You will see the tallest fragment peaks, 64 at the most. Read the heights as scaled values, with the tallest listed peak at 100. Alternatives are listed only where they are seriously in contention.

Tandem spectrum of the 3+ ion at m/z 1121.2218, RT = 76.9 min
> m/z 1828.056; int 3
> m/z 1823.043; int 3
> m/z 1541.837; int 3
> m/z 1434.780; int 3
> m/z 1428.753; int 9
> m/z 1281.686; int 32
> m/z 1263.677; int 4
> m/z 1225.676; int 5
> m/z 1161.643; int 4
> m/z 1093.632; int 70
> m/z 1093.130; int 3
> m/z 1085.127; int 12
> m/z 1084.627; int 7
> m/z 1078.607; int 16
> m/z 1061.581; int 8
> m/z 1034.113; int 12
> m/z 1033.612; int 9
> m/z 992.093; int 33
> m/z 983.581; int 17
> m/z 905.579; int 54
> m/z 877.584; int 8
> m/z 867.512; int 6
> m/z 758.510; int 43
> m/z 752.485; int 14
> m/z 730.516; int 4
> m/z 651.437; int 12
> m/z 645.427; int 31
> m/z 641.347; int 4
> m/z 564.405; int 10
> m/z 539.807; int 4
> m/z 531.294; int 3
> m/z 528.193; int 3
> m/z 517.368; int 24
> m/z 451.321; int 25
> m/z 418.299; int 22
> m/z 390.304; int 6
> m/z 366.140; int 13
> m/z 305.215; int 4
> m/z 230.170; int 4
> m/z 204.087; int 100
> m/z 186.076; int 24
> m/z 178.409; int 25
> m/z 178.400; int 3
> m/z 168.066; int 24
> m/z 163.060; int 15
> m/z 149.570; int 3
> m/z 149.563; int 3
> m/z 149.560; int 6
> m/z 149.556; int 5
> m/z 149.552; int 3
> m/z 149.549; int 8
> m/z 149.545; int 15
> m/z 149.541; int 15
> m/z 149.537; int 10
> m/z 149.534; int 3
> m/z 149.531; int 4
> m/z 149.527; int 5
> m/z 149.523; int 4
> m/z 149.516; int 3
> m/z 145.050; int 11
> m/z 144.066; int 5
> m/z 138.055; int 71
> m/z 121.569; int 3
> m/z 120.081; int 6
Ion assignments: imm F at 120.081, ox HexNAc fragment at 138.055, ox HexNAc fragment at 144.066, ox HexNAc-2H2O at 168.066, ox HexNAc-H2O at 186.076, ox HexNAc at 204.087, whole tag at 305.215, ox HexHexNAc at 366.140, a1+ at 390.304, b1+ at 418.299, y1+ at 451.321, b2+ at 517.368, ox Hex2HexNAc at 528.193, y7-NH3++ at 531.294, y7++ at 539.807, y2+ at 564.405, b3+ at 645.427, y3+ at 651.437, a4+ at 730.516, y4+ at 752.485, b4+ at 758.510, y5+ at 867.512, a5+ at 877.584, b5+ at 905.579, Y0++ at 992.093, y7-NH3+ at 1061.581, y7+ at 1078.607, Y1++ at 1093.632, y8+ at 1225.676
Best match: (+304.21)-LVQLFPN(+1378.48)DTSLK(+304.21), probable
Modified residues: a TMTpro tag on the N-terminus, an N-glycan of composition HexNAc2Hex6 on N7 and a TMTpro tag on K12
Monoisotopic mass: 3360.6454 Da
Share of listed intensity explained: 70%
Protein: Aspartyl/asparaginyl beta-hydroxylase (ASPH, Q12797)
Order taken from the database: P6-N7

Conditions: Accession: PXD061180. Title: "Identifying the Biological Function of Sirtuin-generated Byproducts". Sample: Homo sapiens. The sample: strain: HCT116; material: cell lysate; extract: soluble fraction after 48-58 °C heat gradient; multiplexed treatments: water control, O-acetyl-ADP-ribose, ADP-ribose, nicotinamide, NAD, AMP (1 mM each). Cleavage enzyme: trypsin. The peptide ions were fragmented by HCD; the mass spectrometer was Orbitrap Fusion Lumos.